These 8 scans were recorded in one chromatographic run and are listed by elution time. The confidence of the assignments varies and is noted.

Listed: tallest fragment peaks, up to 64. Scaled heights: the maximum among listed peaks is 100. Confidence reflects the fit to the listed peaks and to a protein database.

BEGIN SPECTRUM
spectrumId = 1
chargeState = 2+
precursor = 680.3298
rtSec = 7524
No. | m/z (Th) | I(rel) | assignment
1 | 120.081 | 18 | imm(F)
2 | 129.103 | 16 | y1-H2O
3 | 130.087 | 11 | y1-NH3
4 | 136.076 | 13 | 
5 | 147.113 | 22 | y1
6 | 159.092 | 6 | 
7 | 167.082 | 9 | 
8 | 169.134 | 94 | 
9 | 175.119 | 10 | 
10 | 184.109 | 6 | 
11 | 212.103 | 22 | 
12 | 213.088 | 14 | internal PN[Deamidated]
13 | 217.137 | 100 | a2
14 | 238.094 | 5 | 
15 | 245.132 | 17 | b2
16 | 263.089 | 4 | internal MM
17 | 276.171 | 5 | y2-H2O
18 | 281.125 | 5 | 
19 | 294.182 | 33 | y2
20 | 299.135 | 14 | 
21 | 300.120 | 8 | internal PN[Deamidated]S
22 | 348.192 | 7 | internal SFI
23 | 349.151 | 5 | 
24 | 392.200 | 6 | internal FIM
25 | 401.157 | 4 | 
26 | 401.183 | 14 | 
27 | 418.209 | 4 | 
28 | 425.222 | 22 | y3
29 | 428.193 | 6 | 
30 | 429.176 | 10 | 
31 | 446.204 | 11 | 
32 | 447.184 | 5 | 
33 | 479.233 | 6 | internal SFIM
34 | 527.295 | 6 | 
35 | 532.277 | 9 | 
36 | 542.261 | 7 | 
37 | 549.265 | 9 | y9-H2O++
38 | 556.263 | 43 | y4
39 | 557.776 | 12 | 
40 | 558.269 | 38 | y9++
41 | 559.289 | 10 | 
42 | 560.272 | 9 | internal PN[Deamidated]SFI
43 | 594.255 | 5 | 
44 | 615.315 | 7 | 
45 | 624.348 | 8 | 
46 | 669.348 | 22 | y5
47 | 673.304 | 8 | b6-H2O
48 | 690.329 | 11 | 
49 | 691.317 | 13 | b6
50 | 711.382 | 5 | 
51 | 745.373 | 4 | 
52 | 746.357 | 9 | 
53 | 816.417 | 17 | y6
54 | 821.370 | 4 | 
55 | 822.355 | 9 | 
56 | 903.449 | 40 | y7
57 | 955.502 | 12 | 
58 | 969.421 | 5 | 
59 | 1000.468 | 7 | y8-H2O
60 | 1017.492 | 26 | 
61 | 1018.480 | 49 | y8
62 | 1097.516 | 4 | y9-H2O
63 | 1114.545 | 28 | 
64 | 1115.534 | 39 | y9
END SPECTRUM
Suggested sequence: IMPN[Deamidated]SFIMMFK
How sure: probable
Error: +1.0 ppm
Bond coverage: 9 of 10
Protein match: Procollagen C-endopeptidase enhancer 2 (PCOLCE2, Q9UKZ9)
Organism: Homo sapiens

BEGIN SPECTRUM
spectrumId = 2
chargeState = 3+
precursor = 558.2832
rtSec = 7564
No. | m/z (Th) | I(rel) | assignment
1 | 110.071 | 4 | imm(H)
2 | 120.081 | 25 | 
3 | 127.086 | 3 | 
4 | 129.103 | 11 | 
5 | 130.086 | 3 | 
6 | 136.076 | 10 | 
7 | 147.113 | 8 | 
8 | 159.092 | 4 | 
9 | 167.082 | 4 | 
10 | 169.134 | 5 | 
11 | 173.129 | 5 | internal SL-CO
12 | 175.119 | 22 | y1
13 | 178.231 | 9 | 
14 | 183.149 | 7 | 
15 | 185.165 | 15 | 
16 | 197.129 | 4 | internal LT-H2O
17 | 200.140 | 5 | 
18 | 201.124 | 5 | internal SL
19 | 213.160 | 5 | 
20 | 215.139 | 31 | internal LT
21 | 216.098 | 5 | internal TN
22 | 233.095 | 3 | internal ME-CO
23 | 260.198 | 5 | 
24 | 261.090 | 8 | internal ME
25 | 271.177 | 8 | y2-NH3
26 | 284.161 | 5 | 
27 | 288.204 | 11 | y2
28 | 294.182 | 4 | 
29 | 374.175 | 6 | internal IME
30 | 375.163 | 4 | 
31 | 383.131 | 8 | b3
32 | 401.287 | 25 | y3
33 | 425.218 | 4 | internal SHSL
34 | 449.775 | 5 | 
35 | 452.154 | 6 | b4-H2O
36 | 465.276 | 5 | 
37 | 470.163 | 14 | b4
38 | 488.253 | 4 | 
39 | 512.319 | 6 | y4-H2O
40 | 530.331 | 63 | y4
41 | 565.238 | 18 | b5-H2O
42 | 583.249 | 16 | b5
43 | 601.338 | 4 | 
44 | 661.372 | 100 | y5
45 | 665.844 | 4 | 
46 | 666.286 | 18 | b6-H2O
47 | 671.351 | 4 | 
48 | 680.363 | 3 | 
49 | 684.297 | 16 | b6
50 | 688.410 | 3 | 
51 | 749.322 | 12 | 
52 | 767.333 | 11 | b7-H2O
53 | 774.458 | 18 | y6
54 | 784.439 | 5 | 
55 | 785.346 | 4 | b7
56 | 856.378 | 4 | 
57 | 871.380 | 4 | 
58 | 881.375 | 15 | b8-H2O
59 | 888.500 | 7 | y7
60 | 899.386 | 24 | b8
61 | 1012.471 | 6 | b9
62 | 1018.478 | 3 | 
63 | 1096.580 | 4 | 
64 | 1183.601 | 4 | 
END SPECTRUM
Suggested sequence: [Carbamyl]-DSHSLTTNIMEILR
How sure: probable
Error: +1.6 ppm
Bond coverage: 11 of 13
Protein match: Fibrinogen alpha chain (FGA, P02671)
Organism: Homo sapiens

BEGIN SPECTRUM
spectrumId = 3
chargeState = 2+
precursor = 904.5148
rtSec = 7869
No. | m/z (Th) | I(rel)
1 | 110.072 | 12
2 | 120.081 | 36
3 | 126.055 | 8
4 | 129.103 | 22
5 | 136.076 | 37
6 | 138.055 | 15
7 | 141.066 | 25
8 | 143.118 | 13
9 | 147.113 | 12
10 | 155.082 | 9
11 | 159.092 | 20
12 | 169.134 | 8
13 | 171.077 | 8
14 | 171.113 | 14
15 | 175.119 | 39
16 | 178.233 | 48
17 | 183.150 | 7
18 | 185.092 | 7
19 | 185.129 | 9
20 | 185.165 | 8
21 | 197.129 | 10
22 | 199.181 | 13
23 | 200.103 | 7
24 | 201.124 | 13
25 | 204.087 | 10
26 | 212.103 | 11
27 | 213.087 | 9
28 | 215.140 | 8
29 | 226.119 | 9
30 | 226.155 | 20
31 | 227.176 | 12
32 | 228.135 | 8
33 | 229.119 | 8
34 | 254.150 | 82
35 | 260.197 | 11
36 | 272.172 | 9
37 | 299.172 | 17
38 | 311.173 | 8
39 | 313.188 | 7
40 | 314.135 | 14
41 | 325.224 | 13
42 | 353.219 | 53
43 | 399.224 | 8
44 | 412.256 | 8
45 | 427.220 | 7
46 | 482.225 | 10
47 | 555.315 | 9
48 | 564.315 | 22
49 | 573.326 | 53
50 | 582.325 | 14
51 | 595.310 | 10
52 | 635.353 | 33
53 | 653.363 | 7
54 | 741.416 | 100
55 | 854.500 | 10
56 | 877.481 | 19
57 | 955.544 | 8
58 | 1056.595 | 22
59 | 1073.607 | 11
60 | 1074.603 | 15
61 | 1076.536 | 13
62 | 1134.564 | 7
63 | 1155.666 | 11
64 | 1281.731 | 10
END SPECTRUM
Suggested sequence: no peptide assigned

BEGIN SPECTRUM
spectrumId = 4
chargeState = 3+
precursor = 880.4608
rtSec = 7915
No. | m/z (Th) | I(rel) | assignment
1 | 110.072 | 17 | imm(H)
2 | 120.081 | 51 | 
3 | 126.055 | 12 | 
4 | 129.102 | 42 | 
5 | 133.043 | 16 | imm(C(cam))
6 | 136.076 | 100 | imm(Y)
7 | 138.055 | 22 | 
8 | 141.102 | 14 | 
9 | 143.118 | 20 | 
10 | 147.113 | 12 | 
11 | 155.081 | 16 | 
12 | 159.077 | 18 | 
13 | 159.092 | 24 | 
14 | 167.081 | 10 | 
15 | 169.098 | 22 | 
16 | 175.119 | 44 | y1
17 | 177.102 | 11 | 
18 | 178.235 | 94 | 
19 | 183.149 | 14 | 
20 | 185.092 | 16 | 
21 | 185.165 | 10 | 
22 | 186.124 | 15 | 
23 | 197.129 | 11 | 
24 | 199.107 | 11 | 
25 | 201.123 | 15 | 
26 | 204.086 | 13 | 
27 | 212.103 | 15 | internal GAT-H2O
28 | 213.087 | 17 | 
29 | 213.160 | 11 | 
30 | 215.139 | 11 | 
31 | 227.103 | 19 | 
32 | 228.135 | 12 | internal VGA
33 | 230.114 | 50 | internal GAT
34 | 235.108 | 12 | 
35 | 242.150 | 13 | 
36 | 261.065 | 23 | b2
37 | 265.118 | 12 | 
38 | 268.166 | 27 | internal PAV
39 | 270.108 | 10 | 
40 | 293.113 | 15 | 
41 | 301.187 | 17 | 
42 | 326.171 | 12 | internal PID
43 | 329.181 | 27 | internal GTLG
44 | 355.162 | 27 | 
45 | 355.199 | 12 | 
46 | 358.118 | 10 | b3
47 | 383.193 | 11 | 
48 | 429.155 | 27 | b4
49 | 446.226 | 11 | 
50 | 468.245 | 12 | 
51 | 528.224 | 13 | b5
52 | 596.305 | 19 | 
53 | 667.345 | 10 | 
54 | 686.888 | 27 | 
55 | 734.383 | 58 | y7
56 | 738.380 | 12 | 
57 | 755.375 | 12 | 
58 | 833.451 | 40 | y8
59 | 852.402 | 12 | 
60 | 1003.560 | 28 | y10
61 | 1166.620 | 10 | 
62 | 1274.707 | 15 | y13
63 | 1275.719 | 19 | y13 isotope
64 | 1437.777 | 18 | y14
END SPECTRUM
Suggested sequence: [Carbamyl]-GC[Carbamidomethyl]PAVLPIDHVYGTLGIVGATTTQR
How sure: possible

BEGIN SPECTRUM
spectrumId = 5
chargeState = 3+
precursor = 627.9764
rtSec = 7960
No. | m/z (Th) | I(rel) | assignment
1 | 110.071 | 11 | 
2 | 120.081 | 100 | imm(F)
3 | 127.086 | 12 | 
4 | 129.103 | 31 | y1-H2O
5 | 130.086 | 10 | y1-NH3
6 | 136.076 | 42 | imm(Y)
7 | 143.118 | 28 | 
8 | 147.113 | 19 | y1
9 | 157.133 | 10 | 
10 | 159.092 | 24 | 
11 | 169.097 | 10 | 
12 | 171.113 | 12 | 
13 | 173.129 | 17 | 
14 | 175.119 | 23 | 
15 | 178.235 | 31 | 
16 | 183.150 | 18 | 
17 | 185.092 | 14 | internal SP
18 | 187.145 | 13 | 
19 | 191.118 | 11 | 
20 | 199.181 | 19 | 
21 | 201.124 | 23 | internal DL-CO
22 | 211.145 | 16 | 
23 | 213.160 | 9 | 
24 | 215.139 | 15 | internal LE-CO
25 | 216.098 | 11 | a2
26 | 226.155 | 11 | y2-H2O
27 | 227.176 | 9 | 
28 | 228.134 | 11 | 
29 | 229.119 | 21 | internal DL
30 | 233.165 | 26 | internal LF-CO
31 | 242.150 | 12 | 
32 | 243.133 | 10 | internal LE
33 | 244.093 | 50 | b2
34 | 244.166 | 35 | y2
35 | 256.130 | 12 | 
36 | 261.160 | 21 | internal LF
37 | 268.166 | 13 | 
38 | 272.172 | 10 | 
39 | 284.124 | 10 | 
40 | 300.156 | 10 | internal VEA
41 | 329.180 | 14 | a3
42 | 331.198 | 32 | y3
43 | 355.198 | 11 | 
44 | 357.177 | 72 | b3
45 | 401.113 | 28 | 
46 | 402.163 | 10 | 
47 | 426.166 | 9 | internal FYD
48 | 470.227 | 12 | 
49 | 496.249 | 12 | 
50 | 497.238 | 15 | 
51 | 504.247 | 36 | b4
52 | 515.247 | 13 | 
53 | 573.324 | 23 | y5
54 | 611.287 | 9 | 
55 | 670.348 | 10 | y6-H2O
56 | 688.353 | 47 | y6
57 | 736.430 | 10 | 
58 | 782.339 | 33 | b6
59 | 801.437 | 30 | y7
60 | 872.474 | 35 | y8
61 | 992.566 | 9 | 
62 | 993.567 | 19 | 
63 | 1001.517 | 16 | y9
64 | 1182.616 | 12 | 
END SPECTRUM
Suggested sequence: [Carbamidomethyl]-ADLFYDVEALDLESPK
How sure: likely

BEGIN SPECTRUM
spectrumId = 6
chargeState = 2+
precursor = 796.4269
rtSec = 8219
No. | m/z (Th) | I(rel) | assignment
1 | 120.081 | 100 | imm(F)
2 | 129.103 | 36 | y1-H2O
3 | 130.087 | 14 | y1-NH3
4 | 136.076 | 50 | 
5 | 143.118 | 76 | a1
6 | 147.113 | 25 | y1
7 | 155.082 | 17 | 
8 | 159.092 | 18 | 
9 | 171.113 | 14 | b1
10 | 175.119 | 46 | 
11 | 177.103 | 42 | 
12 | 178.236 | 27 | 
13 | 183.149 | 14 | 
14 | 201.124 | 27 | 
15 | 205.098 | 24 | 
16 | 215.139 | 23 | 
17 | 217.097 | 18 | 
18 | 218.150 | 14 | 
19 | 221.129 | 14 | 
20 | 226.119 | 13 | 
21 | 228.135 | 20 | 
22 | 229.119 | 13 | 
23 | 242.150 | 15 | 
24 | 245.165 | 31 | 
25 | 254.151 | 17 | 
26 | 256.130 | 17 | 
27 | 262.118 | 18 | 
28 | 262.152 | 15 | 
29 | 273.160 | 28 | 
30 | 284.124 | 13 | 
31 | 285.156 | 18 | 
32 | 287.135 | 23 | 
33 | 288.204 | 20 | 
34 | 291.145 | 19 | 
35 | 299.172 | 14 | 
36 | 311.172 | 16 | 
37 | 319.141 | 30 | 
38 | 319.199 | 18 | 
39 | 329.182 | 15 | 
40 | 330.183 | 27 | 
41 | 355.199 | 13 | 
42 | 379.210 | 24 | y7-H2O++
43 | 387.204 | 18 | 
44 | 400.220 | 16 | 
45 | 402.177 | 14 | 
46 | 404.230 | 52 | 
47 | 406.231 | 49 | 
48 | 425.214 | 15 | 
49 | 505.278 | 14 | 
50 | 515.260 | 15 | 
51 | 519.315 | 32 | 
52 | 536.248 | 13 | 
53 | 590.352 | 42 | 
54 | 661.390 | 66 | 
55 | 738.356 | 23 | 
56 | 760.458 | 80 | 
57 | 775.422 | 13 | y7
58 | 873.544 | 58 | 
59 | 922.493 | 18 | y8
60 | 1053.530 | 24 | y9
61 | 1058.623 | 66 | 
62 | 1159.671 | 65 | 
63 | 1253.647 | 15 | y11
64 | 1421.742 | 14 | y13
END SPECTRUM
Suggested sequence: [Carbamidomethyl]-LPASLMFEISDALK
How sure: possible

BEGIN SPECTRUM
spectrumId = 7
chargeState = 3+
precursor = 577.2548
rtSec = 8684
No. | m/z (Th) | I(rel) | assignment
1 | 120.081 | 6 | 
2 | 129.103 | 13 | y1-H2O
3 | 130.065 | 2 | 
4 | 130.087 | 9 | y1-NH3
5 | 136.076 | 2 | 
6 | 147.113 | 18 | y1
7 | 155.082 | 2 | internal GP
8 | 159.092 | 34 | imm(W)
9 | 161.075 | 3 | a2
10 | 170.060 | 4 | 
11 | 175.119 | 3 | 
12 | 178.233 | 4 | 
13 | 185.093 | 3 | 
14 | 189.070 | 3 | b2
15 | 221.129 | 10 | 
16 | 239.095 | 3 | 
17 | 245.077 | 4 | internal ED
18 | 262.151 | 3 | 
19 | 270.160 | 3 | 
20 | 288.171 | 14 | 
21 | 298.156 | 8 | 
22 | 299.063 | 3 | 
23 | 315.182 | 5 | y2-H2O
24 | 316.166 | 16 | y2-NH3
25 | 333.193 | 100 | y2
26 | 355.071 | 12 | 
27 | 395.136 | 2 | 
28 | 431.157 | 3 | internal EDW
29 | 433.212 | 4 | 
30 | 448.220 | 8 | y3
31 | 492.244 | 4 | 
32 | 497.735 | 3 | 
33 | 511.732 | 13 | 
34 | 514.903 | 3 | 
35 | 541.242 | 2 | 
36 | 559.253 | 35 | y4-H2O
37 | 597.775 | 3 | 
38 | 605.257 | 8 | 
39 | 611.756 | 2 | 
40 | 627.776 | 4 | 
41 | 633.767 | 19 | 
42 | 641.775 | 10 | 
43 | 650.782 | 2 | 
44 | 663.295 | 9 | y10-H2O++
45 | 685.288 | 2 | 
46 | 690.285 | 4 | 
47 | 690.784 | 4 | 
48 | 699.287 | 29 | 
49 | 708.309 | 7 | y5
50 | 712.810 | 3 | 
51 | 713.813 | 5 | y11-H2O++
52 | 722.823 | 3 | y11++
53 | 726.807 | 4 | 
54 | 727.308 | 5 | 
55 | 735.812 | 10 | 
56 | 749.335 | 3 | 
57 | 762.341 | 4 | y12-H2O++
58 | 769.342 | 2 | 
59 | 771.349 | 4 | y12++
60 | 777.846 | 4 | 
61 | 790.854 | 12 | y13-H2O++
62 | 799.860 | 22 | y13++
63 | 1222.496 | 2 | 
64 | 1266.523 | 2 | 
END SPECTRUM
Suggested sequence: MGPTELLIEMEDWK, carrying a calcium ion in place of two protons (+37.947 Da) at an undetermined site
How sure: probable
Protein match: Fibrinogen beta chain (FGB, P02675)
Organism: Homo sapiens

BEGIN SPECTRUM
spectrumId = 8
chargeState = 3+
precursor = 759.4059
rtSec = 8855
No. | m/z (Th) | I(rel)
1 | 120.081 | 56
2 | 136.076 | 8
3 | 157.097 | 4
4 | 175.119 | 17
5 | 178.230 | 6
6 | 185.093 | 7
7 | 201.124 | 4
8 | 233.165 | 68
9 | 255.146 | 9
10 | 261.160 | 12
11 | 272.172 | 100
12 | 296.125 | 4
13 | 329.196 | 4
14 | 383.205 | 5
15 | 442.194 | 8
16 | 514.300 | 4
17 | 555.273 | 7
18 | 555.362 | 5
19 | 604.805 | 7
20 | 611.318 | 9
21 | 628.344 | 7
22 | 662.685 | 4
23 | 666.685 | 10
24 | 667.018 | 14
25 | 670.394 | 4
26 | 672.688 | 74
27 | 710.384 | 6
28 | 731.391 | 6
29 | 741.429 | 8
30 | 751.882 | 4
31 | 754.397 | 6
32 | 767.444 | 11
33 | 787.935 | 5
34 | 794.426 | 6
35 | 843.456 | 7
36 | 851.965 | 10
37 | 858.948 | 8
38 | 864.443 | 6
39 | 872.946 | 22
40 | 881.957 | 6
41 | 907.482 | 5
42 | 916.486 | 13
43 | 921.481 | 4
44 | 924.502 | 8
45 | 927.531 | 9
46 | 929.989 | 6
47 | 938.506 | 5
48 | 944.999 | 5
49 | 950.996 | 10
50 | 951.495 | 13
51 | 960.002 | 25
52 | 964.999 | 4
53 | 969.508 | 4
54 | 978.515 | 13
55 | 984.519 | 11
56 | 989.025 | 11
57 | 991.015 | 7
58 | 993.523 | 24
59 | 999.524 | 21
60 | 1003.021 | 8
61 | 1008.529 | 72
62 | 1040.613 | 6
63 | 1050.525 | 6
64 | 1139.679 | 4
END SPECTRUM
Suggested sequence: none found

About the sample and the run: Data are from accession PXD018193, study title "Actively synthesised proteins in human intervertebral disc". The sample material stems from Homo sapiens. The sample: material: nucleus pulposus; treatment: ex vivo explant culture with heavy arginine and lysine in hypoxia (1% oxygen); time: 7 days; medium: arginine- and lysine-free alpha-MEM with 10% dialysed FBS, Arg6 and Lys4. Digestion protease: trypsin. Which instrument and fragmentation? Orbitrap Fusion Lumos and HCD.